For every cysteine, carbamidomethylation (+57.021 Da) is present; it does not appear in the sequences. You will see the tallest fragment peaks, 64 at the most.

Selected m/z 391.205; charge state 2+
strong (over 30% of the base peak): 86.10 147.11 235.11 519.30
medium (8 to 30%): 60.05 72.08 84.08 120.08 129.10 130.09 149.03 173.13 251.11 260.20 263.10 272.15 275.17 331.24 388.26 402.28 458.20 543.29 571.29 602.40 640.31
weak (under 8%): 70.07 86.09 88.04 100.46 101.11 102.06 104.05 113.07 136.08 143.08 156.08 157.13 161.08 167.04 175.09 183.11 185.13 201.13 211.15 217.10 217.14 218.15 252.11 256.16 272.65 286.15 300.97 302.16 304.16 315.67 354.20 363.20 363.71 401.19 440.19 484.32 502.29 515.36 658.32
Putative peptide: DFMLGAK [0.98]
Mods: none
Molecular formula: C35H56N8O10S
Intensity explained: 51%
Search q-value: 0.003
Specificity: one end was not made by the enzyme
Stretches of unproven order: D1-F2
Peak annotations: 86.10 (L/I immonium) | 235.11 (a2) | 147.11 (y1) | 519.30 (y5) | 120.08 (F immonium) | 129.10 (y1-H2O) | 388.26 (y4) | 275.17 (y3) | 130.09 (y1-NH3) | 84.08 (K-NH3 immonium) | 263.10 (b2) | 201.13 (y2-NH3) | 104.05 (M immonium) | 88.04 (a1) | 218.15 (y2) | 302.16 (MLG internal) | 101.11 (K immonium)

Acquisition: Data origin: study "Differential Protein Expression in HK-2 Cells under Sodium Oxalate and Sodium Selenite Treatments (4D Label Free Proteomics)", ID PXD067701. The sample analysed here came from Homo sapiens. Recorded for this sample: strain: HK-2; material: cells; treatment: sodium oxalate. The digest was prepared with trypsin. Acquisition: HCD on Q Exactive.